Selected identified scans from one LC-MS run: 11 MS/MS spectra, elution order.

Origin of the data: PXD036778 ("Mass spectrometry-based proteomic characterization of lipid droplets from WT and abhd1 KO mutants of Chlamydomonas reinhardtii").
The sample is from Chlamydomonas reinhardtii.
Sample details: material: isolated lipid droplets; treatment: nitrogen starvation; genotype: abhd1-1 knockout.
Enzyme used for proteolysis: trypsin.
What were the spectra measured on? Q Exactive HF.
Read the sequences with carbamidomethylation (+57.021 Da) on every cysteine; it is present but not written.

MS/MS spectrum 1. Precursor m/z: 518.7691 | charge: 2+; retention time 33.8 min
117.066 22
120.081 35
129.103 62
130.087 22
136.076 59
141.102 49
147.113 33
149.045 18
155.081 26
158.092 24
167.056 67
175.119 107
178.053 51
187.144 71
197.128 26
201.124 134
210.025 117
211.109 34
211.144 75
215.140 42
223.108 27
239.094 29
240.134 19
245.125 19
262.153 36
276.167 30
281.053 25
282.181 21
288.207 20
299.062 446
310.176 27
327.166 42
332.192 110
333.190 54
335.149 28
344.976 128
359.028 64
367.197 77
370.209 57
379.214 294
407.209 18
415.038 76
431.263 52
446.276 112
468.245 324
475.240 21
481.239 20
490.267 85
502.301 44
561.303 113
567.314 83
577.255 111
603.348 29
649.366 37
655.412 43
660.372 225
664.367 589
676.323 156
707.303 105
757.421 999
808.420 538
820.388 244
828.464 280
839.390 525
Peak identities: 147.113 is y1 +K; 310.176 is y2 +Y; 367.197 is y3 +G; 468.245 is y4 +T; 567.314 is y5 +V; 664.367 is y6 +P; 808.420 is y8 +GS; 129.103 is y1-H2O; 130.087 is y1-NH3; 211.109 is b2-H2O; 201.124 is a2; 136.076 is immonium Y
Ranking:
#1 EVGSPVTGYK: almost certain, 99%
Modifications: none
Organism: Chlamydomonas reinhardtii
Observed mass: 1035.524 Da

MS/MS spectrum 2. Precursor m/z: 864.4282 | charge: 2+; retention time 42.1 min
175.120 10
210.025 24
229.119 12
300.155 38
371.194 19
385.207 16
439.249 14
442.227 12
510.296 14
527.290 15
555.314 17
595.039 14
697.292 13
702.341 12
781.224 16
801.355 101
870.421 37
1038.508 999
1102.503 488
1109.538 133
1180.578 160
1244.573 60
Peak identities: 175.120 is y1 +R; 1102.503 is y14; 1244.573 is y16 +AA; 229.119 is b2 +VE; 300.155 is b3 +A; 555.314 is b6 +LAA; 870.421 is y12-CH4SO; 1038.508 is y14-CH4SO; 1109.538 is y15-CH4SO; 1180.578 is y16-CH4SO; 385.207 is int. EALA
Ranking:
#1 VEALAAAPAGGGGGGVGGGM(ox)R: highly likely, 90%
Modifications: oxidation on M20
Organism: Chlamydomonas reinhardtii
Observed mass: 1726.842 Da

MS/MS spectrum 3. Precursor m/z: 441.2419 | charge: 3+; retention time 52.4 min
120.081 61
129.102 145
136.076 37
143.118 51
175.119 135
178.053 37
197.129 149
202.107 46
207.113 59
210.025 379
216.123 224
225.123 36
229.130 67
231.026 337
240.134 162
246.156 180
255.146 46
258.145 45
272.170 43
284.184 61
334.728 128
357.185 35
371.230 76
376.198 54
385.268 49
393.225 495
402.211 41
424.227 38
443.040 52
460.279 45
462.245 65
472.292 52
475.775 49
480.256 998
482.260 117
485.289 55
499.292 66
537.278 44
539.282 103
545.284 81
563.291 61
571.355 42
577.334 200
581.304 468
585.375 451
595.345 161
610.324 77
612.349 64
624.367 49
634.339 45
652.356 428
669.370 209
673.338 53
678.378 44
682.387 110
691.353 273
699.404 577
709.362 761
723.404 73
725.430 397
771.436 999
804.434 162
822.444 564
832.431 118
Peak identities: 175.119 is y1 +R; 246.156 is y2 +A; 393.225 is y3 +F; 480.256 is y4 +S; 581.304 is y5 +T; 709.362 is y7 +GA; 822.444 is y8 +I; 475.775 is y9 2+ +K; 229.130 is y2-NH3; 376.198 is y3-NH3; 462.245 is y4-H2O; 563.291 is y5-H2O; 691.353 is y7-H2O; 804.434 is y8-H2O; 225.123 is b2-H2O; 482.260 is b4-H2O; 595.345 is b5-H2O; 723.404 is b7-H2O; 240.134 is int. EK-H2O; 258.145 is int. EK; 371.230 is int. LEK; 120.081 is immonium F
Ranking:
#1 ELEKIGATSFAR: almost certain, 99%
Modifications: none
Organism: Chlamydomonas reinhardtii
Observed mass: 1320.704 Da

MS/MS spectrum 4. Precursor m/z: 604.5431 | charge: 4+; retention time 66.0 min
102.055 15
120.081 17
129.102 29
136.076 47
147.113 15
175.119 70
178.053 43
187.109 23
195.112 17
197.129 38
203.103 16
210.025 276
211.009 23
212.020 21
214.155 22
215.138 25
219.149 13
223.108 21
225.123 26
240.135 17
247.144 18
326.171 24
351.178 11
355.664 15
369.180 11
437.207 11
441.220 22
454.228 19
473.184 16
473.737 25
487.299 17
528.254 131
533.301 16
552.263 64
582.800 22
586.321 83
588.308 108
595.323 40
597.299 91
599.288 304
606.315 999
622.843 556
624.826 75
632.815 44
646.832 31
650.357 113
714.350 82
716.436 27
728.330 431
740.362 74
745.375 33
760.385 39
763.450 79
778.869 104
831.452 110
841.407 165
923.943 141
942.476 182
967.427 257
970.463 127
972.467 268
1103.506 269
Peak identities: 175.119 is y1 +R; 441.220 is y3 +HE; 528.254 is y4 +S; 599.288 is y5 +A; 728.330 is y6 +E; 841.407 is y7 +I; 970.463 is y8 +E; 923.943 is y16 2+; 972.467 is y17 2+ +P; 606.315 is b11 2+; 355.664 is y6-H2O 2+; 225.123 is b2-NH3; 326.171 is b3-NH3; 454.228 is b4-H2O; 552.263 is b5-NH3; 597.299 is b11-H2O 2+; 632.815 is b12-H2O 2+; 714.350 is b13-H2O 2+; 778.869 is b14-H2O 2+; 214.155 is a2; 197.129 is int. LT-H2O; 215.138 is int. LT; 102.055 is immonium E; 136.076 is immonium Y
Ranking:
#1 QLTEPSGNRLDAYEIEASHER: almost certain, 99%
Modifications: none
Organism: Chlamydomonas reinhardtii
Observed mass: 2414.143 Da

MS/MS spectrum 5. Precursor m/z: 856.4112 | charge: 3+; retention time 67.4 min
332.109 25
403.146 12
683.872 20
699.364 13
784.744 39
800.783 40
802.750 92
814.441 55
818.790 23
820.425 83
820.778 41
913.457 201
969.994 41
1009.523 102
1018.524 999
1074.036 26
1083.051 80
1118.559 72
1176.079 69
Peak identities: 814.441 is y8; 683.872 is y13 2+; 820.425 is y16 2+ +GSE; 913.457 is y18 2+ +GE; 969.994 is y19 2+ +I; 1018.524 is y20 2+ +P; 1083.051 is y21 2+ +E; 1118.559 is y22 2+ +A; 1176.079 is y23 2+ +D; 332.109 is b3 +SED; 403.146 is b4 +A; 1009.523 is y20-H2O 2+; 1074.036 is y21-H2O 2+
Ranking:
#1 SEDAEPIGEGSEAREPVPVAESVGR: highly likely, 90%
Modifications: none
Organism: Chlamydomonas reinhardtii
Observed mass: 2566.212 Da

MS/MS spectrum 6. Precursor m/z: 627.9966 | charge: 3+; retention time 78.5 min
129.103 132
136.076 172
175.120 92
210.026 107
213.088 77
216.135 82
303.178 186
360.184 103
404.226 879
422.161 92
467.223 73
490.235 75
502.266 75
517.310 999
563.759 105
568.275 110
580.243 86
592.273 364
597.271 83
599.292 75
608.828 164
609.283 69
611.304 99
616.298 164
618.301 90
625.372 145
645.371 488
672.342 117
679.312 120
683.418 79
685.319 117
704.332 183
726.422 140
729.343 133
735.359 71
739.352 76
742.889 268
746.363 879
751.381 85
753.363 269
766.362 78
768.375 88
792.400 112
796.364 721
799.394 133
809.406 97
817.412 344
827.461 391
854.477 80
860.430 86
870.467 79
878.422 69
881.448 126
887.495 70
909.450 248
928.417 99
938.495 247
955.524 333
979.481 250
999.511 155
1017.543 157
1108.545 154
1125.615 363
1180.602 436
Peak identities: 625.372 is y5; 726.422 is y6 +T; 827.461 is y7 +T; 955.524 is y8 +Q; 1125.615 is y10 +GL; 742.889 is y13 2+ +PDF; 129.103 is y1-H2O; 938.495 is y8-NH3; 592.273 is b6-H2O; 739.352 is b7-H2O; 796.364 is b8-H2O; 909.450 is b9-H2O; 753.363 is b14-H2O 2+; 467.223 is int. THEV
Ranking:
#1 QPATPDFGLQTTHEVIK: highly likely, 90%
Modifications: none
Organism: Chlamydomonas reinhardtii
Observed mass: 1880.968 Da

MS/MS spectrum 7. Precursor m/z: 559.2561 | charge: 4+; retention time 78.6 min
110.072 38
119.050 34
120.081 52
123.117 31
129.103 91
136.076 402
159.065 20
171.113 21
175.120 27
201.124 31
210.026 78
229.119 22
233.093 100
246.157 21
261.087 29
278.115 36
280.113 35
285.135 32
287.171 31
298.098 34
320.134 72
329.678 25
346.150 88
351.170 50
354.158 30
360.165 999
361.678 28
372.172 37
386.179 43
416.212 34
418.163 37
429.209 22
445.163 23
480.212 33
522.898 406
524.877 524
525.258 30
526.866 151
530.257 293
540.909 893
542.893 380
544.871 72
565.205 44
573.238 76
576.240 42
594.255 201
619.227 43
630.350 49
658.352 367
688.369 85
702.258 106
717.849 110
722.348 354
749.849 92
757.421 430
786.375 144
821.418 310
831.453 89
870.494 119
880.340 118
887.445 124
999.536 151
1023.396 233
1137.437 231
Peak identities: 351.170 is y3 +GM(ox)K; 480.212 is y4 +E; 594.255 is y5 +N; 722.348 is y6 +K; 361.678 is y6 2+; 821.418 is y7 +V; 749.849 is y12 2+; 278.115 is b2 +YN; 129.103 is y1-H2O; 287.171 is y3-CH4SO; 416.212 is y4-CH4SO; 530.257 is y5-CH4SO; 576.240 is y5-H2O; 658.352 is y6-CH4SO; 329.678 is y6-CH4SO 2+; 757.421 is y7-CH4SO; 261.087 is b2-NH3; 110.072 is immonium H; 120.081 is immonium F; 136.076 is immonium Y
Ranking:
#1 YNSSFHCFQEIVKNEGM(ox)K: highly likely, 90%
Modifications: oxidation on M17
Organism: Chlamydomonas reinhardtii
Observed mass: 2232.995 Da

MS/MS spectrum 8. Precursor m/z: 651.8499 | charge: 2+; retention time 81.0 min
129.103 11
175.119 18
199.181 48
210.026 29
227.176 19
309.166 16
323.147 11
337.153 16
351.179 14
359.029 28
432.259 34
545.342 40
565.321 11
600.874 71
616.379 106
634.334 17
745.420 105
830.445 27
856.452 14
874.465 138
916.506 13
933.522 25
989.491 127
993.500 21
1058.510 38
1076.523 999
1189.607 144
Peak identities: 175.119 is y1 +R; 432.259 is y4 +SGL; 545.342 is y5 +L; 616.379 is y6 +A; 745.420 is y7 +E; 874.465 is y8 +E; 989.491 is y9 +D; 1076.523 is y10 +S; 1189.607 is y11 +L; 227.176 is b2 +IL; 856.452 is y8-H2O; 1058.510 is y10-H2O; 199.181 is a2
Ranking:
#1 ILSDEEALSGLR: almost certain, 99%
Modifications: none
Organism: Chlamydomonas reinhardtii
Observed mass: 1301.685 Da

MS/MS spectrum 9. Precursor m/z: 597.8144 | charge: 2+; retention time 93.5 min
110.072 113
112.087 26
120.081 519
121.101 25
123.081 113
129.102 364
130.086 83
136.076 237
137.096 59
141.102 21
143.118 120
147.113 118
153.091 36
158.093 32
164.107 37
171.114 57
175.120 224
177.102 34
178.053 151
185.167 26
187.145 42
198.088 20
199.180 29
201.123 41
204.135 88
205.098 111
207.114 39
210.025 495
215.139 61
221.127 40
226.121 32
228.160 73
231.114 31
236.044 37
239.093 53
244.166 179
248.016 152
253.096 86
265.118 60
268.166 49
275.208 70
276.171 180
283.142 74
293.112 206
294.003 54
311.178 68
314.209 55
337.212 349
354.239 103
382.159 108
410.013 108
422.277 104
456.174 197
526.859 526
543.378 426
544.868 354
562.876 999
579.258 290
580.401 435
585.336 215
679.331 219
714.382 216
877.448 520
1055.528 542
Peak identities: 147.113 is y1 +K; 275.208 is y2 +K; 422.277 is y3 +F; 585.336 is y4 +Y; 714.382 is y5 +E; 877.448 is y6 +Y; 205.098 is b2 +FG; 129.102 is y1-H2O; 130.086 is y1-NH3; 177.102 is a2; 456.174 is int. YEY; 120.081 is immonium F; 136.076 is immonium Y
Ranking:
#1 FGLYEYFKK: almost certain, 99%
Modifications: none
Organism: Chlamydomonas reinhardtii
Observed mass: 1193.614 Da

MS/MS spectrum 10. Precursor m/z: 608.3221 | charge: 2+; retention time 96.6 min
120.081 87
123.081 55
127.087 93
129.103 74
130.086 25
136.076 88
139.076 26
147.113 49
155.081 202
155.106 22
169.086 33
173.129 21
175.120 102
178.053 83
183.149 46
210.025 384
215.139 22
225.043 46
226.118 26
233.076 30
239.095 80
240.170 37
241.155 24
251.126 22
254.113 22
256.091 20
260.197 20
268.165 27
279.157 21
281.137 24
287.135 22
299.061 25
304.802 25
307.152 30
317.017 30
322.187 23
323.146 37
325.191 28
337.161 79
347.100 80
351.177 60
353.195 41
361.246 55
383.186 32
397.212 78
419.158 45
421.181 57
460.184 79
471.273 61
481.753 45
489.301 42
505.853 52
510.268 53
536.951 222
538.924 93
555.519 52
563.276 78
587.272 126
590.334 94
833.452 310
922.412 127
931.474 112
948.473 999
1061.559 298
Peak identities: 147.113 is y1 +K; 260.197 is y2 +L; 361.246 is y3 +T; 489.301 is y4 +Q; 833.452 is y7 +CAL; 948.473 is y8 +D; 1061.559 is y9 +I; 155.081 is b2 +GP; 268.165 is b3 +I; 383.186 is b4 +D; 129.103 is y1-H2O; 130.086 is y1-NH3; 931.474 is y8-NH3; 127.087 is a2; 240.170 is a3; 215.139 is int. TL; 347.100 is int. DCA; 460.184 is int. IDCA
Ranking:
#1 GPIDCALQTLK: almost certain, 99%
Modifications: only the fixed ones
Organism: Chlamydomonas reinhardtii
Observed mass: 1214.630 Da

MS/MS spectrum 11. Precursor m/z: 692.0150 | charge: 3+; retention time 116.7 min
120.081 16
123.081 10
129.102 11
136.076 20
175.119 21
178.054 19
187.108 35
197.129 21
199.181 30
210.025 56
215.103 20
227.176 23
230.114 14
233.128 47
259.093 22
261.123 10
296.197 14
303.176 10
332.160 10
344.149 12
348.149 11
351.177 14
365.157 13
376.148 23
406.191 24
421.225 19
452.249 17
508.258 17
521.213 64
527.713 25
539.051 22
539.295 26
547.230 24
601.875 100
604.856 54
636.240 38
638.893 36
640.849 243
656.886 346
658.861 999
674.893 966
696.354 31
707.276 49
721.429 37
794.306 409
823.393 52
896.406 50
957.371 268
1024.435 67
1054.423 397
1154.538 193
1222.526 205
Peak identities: 175.119 is y1 +R; 521.213 is y4 +DCA; 636.240 is y5 +D; 707.276 is y6 +A; 794.306 is y7 +S; 957.371 is y8 +Y; 1054.423 is y9 +P; 527.713 is y9 2+; 721.429 is b8-H2O; 129.102 is a2; 296.197 is int. PVV; 332.160 is int. APY; 136.076 is immonium Y
Ranking:
#1 VGLPVVSSIPAPYSADDCAR: highly likely, 90%
Modifications: only the fixed ones
Observed mass: 2073.023 Da